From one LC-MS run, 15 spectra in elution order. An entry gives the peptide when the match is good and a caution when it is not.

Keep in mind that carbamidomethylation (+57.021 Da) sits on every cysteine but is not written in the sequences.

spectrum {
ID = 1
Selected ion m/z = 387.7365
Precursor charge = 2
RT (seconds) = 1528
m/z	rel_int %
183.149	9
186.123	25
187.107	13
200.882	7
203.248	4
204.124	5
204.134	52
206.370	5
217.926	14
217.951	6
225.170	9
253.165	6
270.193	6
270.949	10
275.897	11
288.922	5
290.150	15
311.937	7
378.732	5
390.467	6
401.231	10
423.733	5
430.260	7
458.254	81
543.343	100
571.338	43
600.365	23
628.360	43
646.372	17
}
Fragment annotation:
mz,ion
204.134,y2 +GK
270.193,b2 +RI
401.231,b3 +M
458.254,b4 +G
571.338,b5 +I
628.360,b6 +G
186.123,y2-H2O
187.107,y2-NH3
253.165,b2-NH3
430.260,a4
543.343,a5
600.365,a6
378.732,precursor-H2O++
Top candidate: RIMGIGK
Reliability: probable, 95%
Alternatives: none close

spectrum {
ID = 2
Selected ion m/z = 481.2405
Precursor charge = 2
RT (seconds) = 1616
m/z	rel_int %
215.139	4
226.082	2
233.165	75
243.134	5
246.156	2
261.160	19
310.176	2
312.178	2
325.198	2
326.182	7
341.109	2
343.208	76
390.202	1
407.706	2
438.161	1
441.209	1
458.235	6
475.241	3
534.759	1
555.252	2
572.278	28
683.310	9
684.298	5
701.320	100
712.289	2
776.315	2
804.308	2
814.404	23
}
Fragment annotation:
mz,ion
246.156,y2 +AR
343.208,y3 +P
458.235,y4 +D
572.278,y5 +N
701.320,y6 +E
814.404,y7 +L
407.706,y7++
261.160,b2 +FL
390.202,b3 +E
325.198,y3-H2O
326.182,y3-NH3
441.209,y4-NH3
555.252,y5-NH3
683.310,y6-H2O
684.298,y6-NH3
233.165,a2
215.139,int. LE-CO
243.134,int. LE
Top candidate: FLENDPAR
Reliability: secure, 99%
Alternatives: none close

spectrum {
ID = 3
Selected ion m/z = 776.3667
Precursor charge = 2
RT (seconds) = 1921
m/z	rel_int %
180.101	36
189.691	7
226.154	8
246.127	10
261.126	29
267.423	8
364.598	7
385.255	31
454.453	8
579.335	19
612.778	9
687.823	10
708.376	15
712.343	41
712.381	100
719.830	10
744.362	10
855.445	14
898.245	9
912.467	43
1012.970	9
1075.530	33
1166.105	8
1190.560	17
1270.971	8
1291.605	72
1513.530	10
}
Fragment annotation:
mz,ion
385.255,y3 +PLR
579.335,y5 +GH
708.376,y6 +E
855.445,y7 +F
912.467,y8 +G
1075.530,y9 +Y
1190.560,y10 +D
1291.605,y11 +T
719.830,y12++ +M[+15.9949]
261.126,b2 +IM[+15.9949]
687.823,y12-CH4SO++
744.362,precursor-CH4SO++
Top candidate: IM[+15.9949]TDYGFEGHPLR
Reliability: secure, 99%
Alternatives: none close

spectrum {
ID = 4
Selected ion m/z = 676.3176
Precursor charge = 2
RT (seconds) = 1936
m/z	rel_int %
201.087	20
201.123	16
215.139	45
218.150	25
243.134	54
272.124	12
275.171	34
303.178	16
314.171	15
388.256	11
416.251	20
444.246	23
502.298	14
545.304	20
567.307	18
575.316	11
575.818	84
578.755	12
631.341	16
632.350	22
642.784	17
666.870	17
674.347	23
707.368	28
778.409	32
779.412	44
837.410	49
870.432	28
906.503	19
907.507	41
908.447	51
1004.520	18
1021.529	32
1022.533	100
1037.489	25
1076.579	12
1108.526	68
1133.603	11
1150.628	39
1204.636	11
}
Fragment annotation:
mz,ion
707.368,y7
870.432,y8 +Y
545.304,y5-H2O
Top candidate: FGNYYGSISTSR
Reliability: uncertain, 60%
Alternatives: none close
Another precursor seems to contribute: LEAEAYELEQR [z=2] - b2 243.134, y2 303.178, b3 314.171, y5 674.347, y6 837.410, y7 908.447, y8 1037.489, y9 1108.526

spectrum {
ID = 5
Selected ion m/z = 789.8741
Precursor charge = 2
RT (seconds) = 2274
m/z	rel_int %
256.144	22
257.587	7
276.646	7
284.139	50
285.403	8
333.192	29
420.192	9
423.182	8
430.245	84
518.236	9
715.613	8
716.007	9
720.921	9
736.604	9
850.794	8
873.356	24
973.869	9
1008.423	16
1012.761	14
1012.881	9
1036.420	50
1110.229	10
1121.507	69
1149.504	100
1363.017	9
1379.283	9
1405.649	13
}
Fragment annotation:
mz,ion
333.192,y2 +WK
430.245,y3 +P
873.356,b6
1036.420,b7 +Y
1149.504,b8 +L
1008.423,a7
1121.507,a8
256.144,int. PW-CO
284.139,int. PW
Top candidate: CRYETYYLPWK
Reliability: probable, 90%
Alternatives: none close

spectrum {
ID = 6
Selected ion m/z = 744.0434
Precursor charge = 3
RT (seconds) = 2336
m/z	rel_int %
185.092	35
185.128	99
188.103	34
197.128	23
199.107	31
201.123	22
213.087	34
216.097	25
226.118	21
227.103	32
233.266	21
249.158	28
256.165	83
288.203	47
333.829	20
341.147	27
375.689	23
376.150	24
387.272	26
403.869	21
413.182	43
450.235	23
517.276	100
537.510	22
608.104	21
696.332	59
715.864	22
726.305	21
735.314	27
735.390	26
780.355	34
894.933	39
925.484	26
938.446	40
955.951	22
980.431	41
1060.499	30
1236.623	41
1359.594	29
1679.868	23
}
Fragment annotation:
mz,ion
517.276,y4
925.484,y8
894.933,y16++
938.446,y17++ +S
185.128,b2 +IA
256.165,b3 +A
216.097,int. SGA
Top candidate: IAAVSGATEFTEQHSALPSWK
Reliability: probable, 90%
Alternatives: none close

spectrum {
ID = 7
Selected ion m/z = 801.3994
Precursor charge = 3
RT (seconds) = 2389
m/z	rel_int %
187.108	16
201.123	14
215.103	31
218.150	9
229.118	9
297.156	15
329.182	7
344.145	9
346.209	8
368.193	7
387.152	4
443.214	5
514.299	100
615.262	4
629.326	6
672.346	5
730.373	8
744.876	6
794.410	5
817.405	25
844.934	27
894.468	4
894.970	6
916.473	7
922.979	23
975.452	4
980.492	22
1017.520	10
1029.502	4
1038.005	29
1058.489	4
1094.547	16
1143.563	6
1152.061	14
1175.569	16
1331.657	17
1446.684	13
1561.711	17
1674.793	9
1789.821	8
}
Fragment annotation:
mz,ion
218.150,y2 +AK
346.209,y3 +Q
514.299,y5 +PA
629.326,y6 +D
730.373,y7 +T
817.405,y8 +S
916.473,y9 +V
1017.520,y10 +T
744.876,y13++ +RWE
794.410,y14++ +V
844.934,y15++ +T
894.468,y16++ +V
922.979,y17++ +G
980.492,y18++ +D
1038.005,y19++ +D
1094.547,y20++ +L
1152.061,y21++ +D
215.103,b2 +VD
443.214,b4 +LD
615.262,b6 +DG
201.123,y2-NH3
329.182,y3-NH3
187.108,a2
229.118,int. DL
297.156,int. PAQ
344.145,int. DLD
368.193,int. PAQA
387.152,int. DDGV
894.970,y16++ M+1
Top candidate: VDLDDGVTVRWETVSTDPAQAK
Reliability: secure, 99%
Alternatives: none close

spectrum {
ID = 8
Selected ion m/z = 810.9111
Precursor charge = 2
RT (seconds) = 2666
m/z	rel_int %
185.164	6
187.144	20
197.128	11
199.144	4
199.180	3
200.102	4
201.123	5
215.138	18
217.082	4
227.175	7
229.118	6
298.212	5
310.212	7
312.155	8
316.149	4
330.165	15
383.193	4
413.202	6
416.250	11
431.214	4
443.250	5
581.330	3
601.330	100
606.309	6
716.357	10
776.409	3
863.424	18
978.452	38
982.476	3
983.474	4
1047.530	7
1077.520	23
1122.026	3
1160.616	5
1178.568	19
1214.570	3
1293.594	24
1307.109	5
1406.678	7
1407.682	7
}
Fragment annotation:
mz,ion
601.330,y5
716.357,y6 +D
863.424,y7 +F
978.452,y8 +D
1077.520,y9 +V
1178.568,y10 +T
1293.594,y11 +D
1406.678,y12 +I
215.138,b2 +LT
443.250,b4 +ID
197.128,b2-H2O
310.212,b3-H2O
187.144,a2
201.123,int. TV
217.082,int. DT
229.118,int. ID
312.155,int. TID-H2O
316.149,int. DTV
330.165,int. TID
413.202,int. DPSL
431.214,int. TIDT
1407.682,y12 M+1
Top candidate: LTIDTVDFDPSLER
Reliability: secure, 99%
Alternatives: none close

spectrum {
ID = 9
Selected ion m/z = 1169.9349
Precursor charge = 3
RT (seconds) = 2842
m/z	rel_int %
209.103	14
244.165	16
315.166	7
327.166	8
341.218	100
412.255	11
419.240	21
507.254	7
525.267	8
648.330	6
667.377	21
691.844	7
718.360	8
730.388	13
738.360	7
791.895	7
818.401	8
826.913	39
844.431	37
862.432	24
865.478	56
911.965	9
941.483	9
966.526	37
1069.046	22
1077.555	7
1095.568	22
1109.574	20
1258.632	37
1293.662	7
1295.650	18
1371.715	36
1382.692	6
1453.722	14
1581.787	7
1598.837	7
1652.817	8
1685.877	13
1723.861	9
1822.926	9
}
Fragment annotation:
mz,ion
244.165,y2 +PK
341.218,y3 +P
412.255,y4 +A
667.377,y7 +PSA
865.478,y9 +PT
966.526,y10 +T
1095.568,y11 +E
1258.632,y12 +Y
1371.715,y13 +L
1598.837,y15 +NI
1685.877,y16 +S
209.103,b2 +HA
419.240,b4 +PL
730.388,b7 +PVD
844.431,b8 +N
941.483,b9 +P
1109.574,b11 +PA
1295.650,b12 +W
648.330,b12++
1382.692,b13 +S
691.844,b13++
1453.722,b14 +A
1581.787,b15 +Q
1652.817,b16 +A
826.913,b16++
1723.861,b17 +A
862.432,b17++
1822.926,b18 +V
911.965,b18++
1069.046,b21++ +SNI
1077.555,y11-H2O
718.360,b14-H2O++
818.401,b16-NH3++
315.166,int. SNI
327.166,int. PSAA
525.267,int. PTPSAA
Top candidate: HAPLPVDNPPAWSAQAAVSNILYETPTPSAAPPK
Reliability: secure, 99%
Alternatives: none close

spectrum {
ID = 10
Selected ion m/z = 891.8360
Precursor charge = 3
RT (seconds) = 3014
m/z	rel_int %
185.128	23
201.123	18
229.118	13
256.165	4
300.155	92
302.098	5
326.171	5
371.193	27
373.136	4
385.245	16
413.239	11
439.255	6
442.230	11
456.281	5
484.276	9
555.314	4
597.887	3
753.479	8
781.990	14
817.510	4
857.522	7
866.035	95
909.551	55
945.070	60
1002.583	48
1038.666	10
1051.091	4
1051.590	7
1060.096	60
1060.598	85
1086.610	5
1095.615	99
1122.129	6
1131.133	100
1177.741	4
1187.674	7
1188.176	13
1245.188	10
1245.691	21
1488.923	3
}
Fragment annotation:
mz,ion
1038.666,y9
597.887,y10++ +R
753.479,y13++ +PTI
781.990,y14++ +G
817.510,y15++ +A
866.035,y16++ +P
909.551,y17++ +S
945.070,y18++ +A
1002.583,y19++ +D
1060.096,y20++ +D
1095.615,y21++ +A
1131.133,y22++ +A
1187.674,y23++ +I
1245.188,y24++ +D
185.128,b2 +AL
300.155,b3 +D
413.239,b4 +I
484.276,b5 +A
555.314,b6 +A
1177.741,y10-NH3
1488.923,y13-NH3
857.522,y16-NH3++
1051.091,y20-H2O++
1051.590,y20-NH3++
1086.610,y21-H2O++
1122.129,y22-H2O++
385.245,a4
456.281,a5
201.123,int. IS
229.118,int. LD
256.165,int. IAA
302.098,int. ADD
371.193,int. DIAA
373.136,int. AADD
1060.598,y20++ M+1
1188.176,y23++ M+1
1245.691,y24++ M+1
Top candidate: ALDIAADDASPAGPTIRPQVISLLLR
Reliability: secure, 99%
Alternatives: none close

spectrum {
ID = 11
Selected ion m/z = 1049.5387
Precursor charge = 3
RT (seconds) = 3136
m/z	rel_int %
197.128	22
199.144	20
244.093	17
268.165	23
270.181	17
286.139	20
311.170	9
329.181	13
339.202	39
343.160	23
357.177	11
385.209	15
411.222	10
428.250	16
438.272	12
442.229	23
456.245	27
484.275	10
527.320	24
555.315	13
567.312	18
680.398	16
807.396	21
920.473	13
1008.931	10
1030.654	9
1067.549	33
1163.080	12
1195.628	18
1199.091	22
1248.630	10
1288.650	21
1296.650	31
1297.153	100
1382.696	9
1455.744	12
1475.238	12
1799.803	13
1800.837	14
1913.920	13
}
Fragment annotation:
mz,ion
807.396,y8
920.473,y9 +I
1067.549,y10 +F
1195.628,y11 +K
1799.803,y16
1163.080,y21++
1296.650,y24++ +PVA
199.144,b2 +VV
270.181,b3 +A
385.209,b4 +D
442.229,b5 +G
555.315,b6 +I
527.320,a6
244.093,int. ADG
268.165,int. GIP
286.139,int. VAD
339.202,int. PVAA
343.160,int. VADG
357.177,int. ADGI
438.272,int. PVAAV
567.312,int. PVAAVE
Top candidate: VVADGIPVAAVELLDDDQMKFINATGSTTR
Reliability: probable, 90%
Alternatives: none close

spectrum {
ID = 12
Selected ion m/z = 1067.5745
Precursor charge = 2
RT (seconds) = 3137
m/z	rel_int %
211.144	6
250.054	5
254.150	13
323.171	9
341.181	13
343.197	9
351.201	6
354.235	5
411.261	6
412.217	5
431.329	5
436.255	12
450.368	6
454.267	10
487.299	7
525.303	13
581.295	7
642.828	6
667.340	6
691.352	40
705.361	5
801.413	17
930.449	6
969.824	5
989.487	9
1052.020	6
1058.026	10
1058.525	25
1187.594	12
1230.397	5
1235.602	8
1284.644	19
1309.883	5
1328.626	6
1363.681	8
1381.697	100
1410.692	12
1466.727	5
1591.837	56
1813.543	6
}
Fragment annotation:
mz,ion
801.413,y6
930.449,y7 +E
1187.594,y10 +GVT
1284.644,y11 +P
642.828,y11++
1381.697,y12 +P
691.352,y12++
1591.837,y14 +PL
343.197,b4
1363.681,y12-H2O
254.150,b3-H2O
412.217,b5-H2O
525.303,b6-H2O
211.144,int. LP
351.201,int. PPGV
411.261,int. SLPL
581.295,int. PPGVTE
Top candidate: ASLASLPLPPGVTEPEEWLK
Reliability: probable, 90%
Alternatives: none close

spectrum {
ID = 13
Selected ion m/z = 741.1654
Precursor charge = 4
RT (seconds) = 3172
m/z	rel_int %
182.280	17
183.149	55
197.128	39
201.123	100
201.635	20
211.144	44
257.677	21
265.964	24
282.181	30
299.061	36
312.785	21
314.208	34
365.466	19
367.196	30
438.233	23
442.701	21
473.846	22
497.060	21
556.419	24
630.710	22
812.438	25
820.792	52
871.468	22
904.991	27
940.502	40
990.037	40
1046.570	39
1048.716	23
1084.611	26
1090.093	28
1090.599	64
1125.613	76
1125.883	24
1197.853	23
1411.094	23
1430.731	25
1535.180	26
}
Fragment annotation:
mz,ion
367.196,y3 +YGK
438.233,y4 +A
1084.611,y10
904.991,y18++
940.502,y19++ +A
990.037,y20++ +V
1046.570,y21++ +L
1090.093,y22++ +S
1125.613,y23++ +A
820.792,y25+++ +PI
201.123,b2 +SI
314.208,b3 +I
183.149,int. PI-CO
211.144,int. PI
282.181,int. PIA
1090.599,y22++ M+1
Top candidate: SIITSPIASLVAGIHAGTTSPLSVLHAYGK
Reliability: probable, 90%
Alternatives: none close

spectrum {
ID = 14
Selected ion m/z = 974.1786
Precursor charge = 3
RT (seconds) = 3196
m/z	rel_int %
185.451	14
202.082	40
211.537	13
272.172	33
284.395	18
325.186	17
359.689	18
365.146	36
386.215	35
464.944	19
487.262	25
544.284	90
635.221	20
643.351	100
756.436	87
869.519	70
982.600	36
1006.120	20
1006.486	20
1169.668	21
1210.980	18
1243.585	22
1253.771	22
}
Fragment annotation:
mz,ion
272.172,y2 +PR
386.215,y3 +N
487.262,y4 +T
544.284,y5 +G
643.351,y6 +V
756.436,y7 +L
869.519,y8 +L
982.600,y9 +I
202.082,b2 +SN
365.146,b3 +Y
Top candidate: SNYLFNSKIWGIEEADAILLVGTNPR
Reliability: probable, 90%
Alternatives: none close

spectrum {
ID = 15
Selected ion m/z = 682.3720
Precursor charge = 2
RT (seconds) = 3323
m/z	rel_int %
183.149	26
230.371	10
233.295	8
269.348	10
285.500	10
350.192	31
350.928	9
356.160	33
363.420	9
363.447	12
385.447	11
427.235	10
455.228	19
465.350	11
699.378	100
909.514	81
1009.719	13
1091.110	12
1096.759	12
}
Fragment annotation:
mz,ion
699.378,y6
350.192,y6++
909.514,y8 +PL
356.160,b3 +[-17.0265]-QFP
455.228,b4 +V
427.235,a4
Top candidate: [-17.0265]-QFPVPLPGLEQR
Reliability: probable, 90%
Alternatives: none close

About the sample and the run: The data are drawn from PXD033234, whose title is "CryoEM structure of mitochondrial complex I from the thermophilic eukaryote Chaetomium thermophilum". Sample organism: Thermochaetoides thermophila. Sample conditions: material: purified mitochondrial complex I. The sample was digested using trypsin. Tandem mass spectra were obtained on Orbitrap Fusion Lumos by means of HCD fragmentation.